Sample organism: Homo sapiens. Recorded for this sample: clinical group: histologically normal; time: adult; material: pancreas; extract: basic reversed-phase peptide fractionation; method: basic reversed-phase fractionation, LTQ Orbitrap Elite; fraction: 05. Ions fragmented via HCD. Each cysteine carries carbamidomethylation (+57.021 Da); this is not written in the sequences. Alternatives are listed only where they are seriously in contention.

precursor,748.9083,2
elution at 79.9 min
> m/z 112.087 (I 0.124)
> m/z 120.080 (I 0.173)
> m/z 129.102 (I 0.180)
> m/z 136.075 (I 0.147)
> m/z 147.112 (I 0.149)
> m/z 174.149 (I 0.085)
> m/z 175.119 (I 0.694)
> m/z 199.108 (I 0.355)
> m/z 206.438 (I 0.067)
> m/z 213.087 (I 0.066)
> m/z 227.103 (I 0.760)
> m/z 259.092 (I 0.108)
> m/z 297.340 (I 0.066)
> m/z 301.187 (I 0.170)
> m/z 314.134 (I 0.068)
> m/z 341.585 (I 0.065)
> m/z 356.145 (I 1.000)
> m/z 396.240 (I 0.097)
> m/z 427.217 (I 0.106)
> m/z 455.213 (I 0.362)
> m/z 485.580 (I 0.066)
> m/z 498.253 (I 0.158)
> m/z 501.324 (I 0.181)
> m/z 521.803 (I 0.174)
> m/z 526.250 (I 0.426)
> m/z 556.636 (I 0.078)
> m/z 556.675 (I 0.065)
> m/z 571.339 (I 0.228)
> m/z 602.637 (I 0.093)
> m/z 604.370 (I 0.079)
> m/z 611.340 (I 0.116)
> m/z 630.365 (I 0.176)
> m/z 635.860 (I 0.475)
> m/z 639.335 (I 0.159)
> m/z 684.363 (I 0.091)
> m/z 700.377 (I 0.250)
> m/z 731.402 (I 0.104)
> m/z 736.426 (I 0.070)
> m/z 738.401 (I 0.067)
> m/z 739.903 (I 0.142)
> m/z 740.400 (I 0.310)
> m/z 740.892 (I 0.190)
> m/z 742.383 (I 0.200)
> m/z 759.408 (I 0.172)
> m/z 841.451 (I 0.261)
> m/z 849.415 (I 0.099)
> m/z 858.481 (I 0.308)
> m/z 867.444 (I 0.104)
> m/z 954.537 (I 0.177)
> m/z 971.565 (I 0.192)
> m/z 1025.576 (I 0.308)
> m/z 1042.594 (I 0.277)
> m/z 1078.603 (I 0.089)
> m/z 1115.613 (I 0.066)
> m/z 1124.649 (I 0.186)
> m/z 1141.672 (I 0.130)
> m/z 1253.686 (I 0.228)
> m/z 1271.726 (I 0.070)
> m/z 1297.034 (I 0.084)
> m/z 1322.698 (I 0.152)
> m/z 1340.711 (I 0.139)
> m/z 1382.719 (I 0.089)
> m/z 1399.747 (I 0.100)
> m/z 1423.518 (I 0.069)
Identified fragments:
b(3)	356.15
b(2)	227.10
y(1)	175.12
y(11)++	635.86
b(5)	526.25
b(4)	455.21
a(2)	199.11
precursor-NH3++	740.40
y(7)	858.48
y(9)-NH3	1025.58
y(9)	1042.59
y(7)-NH3	841.45
y(12)++	700.38
y(11)-NH3	1253.69
y(10)++	571.34
y(6)-NH3	742.38
y(8)	971.57
y(10)-NH3	1124.65
y(4)	501.32
y(8)-NH3	954.54
y(5)	630.37
y(9)++	521.80
y(6)	759.41
b(6)	639.34
a(5)	498.25
b(12)	1322.70
precursor-H2O++	739.90
y(10)	1141.67
R-NH3 immonium	112.09
a(6)	611.34
int. EE	259.09
a(4)	427.22
b(8)	867.44
y(12)	1399.75
y(12)-NH3	1382.72
b(7)	738.40
Proposed peptides:
#1 PEEVAIVEELGRR	99%
PTMs: none
Chemical formula: C64H109N19O22
Precursor error: +1.7 ppm
Explained intensity: 77%
Backbone bonds with an ion: 10 of 12
From protein: Pro-glucagon (GCG, P01275)
Position in protein: 133-145
Protein's organism: Homo sapiens
Precursor neutral mass: 1495.802 Da
Stretches of unproven order: L10-R12